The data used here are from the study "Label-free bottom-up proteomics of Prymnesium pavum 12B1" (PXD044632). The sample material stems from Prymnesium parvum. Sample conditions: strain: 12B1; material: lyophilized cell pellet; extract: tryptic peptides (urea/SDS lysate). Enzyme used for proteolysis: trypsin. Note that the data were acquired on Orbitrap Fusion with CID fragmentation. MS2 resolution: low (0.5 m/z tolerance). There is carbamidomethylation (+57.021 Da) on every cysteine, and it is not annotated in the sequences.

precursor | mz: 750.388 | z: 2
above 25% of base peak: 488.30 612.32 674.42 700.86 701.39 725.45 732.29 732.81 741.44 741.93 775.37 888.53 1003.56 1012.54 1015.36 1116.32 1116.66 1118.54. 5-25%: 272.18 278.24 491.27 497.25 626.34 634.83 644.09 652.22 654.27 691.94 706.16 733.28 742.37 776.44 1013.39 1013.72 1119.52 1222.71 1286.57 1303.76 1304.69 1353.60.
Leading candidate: VPGKDDITGEPLMK
Estimated confidence: 0.99
Alternatives: -
Mods: none
Theoretical neutral mass: 1498.7701 Da
Bond coverage: 10 of 13
Precursor neutral mass: 1498.761 Da
Stretches of unproven order: G3-K4, G9-E10, P11-L12
Fragment annotation: 278.24 y2, 488.30 y4, 674.42 y6, 775.37 y7, 888.53 y8, 1003.56 y9, 1118.54 y10, 1303.76 y12, 700.86 y13 2+, 497.25 b5, 612.32 b6, 725.45 b7, 1012.54 b10, 1222.71 b12, 1353.60 b13, 1286.57 y12-NH3, 691.94 y13-H2O 2+, 741.44 parent-H2O 2+, 776.44 y7 isotope, 1013.39 b10 isotope, 1119.52 y10 isotope, 1304.69 y12 isotope